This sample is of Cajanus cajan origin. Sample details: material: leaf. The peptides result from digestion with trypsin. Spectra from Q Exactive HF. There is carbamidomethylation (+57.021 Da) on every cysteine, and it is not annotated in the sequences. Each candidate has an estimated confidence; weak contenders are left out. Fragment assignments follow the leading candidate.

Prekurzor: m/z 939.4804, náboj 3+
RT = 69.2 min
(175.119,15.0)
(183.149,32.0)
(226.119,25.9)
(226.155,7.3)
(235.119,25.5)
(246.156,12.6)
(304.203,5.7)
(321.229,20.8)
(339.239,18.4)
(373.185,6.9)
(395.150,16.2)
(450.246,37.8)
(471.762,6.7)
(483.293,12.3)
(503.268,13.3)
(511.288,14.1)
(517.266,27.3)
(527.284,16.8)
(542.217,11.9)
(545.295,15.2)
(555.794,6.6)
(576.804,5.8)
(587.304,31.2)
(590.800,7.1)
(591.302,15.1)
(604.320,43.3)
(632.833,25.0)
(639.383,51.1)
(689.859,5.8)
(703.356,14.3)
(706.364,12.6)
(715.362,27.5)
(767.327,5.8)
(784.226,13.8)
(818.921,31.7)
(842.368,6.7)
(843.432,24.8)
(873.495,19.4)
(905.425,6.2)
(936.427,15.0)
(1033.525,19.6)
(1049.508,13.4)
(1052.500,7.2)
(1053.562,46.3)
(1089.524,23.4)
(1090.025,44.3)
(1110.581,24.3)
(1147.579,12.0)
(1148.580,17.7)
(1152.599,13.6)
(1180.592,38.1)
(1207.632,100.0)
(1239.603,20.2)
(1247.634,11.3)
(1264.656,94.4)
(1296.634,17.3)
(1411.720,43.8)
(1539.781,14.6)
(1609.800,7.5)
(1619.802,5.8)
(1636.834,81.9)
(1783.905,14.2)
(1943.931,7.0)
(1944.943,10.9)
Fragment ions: y1 +R 175.119 | y2 +A 246.156 | y4 +GF 450.246 | y5 +H 587.304 | y6 +Q 715.362 | y9 +PIQ 1053.562 | y9(2+) 527.284 | y10 +G 1110.581 | y10(2+) 555.794 | y11 +P 1207.632 | y11(2+) 604.320 | y12 +G 1264.656 | y12(2+) 632.833 | y13 +F 1411.720 | y13(2+) 706.364 | y14 +Q 1539.781 | y15 +P 1636.834 | y15(2+) 818.921 | y16 +F 1783.905 | y17 +C 1943.931 | y19(2+) +PH 1089.524 | y23(2+) 1239.603 | b2 +KP 226.155 | b3 +I 339.239 | b5 +SG 483.293 | b7 +GV 639.383 | b9 +PH 873.495 | b10 +C 1033.525 | b10(2+) 517.266 | b11 +F 1180.592 | b11(2+) 590.800 | b13(2+) +PQ 703.356 | b15 +FG 1609.800 | y12-NH3 1247.634 | y15-NH3 1619.802 | b3-H2O 321.229 | a11 1152.599 | int. PQ 226.119 | int. PH 235.119 | int. FPQ 373.185 | int. PHC 395.150 | int. PISGGV 511.288 | int. PHCF 542.217 | int. PHCFPQ 767.327 | y19(2+) isotope 1090.025 | y17 isotope 1944.943
Call: KPISGGVPHCFPQFGPGPIQQHGFAR
Match confidence: 99%
Mods: only the fixed ones; Chemical formula: C129H190N38O32S; Error: +2.3 ppm; Matched intensity: 83%; Bonds covered: 18 of 25; Source protein: glucose-6-phosphate 1-epimerase (KK1_013090, A0A151TI94); Location: 94-119; Taxon: Cajanus cajan